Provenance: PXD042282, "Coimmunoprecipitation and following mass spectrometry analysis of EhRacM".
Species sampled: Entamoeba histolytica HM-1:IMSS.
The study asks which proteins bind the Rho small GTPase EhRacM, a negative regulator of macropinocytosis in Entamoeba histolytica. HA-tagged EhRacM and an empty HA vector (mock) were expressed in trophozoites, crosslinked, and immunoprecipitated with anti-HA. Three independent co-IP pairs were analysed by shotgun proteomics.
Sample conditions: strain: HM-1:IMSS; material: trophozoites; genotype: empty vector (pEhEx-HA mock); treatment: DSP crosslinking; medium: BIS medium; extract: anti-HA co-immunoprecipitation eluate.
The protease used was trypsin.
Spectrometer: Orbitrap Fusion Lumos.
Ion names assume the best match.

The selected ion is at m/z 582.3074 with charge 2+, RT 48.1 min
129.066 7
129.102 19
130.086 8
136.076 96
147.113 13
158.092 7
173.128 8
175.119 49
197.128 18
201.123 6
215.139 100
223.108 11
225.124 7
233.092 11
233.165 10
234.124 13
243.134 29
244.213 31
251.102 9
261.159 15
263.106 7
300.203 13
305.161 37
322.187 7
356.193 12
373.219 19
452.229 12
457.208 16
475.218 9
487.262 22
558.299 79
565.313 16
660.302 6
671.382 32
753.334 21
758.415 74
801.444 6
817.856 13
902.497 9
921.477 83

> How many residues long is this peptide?
The peptide is 10 residues long.

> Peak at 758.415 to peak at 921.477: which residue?
Here the gap is 163.062, a match for tyrosine (Y) with its residue mass of 163.063.

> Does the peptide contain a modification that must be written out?
No, none.

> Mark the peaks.
136.076 immonium Y
158.092 y1-NH3
173.128 int. SI-CO
175.119 y1
201.123 int. SI
215.139 a2
223.108 int. YS-CO
225.124 b2-H2O
233.092 int. YS-H2O
243.134 b2
251.102 int. YS
356.193 y3-NH3
373.219 y3
475.218 b4-H2O
487.262 y4
558.299 y5
671.382 y6
758.415 y7
921.477 y8

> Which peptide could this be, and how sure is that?
EIYSIANPTR, secure

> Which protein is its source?
V-type proton ATPase subunit H (EHI_068750, C4LU65), residues 160 to 169.

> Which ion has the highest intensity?
The signal at m/z 215.139 corresponds to a2, namely the first 2 residues (EI), charge 1+, minus CO.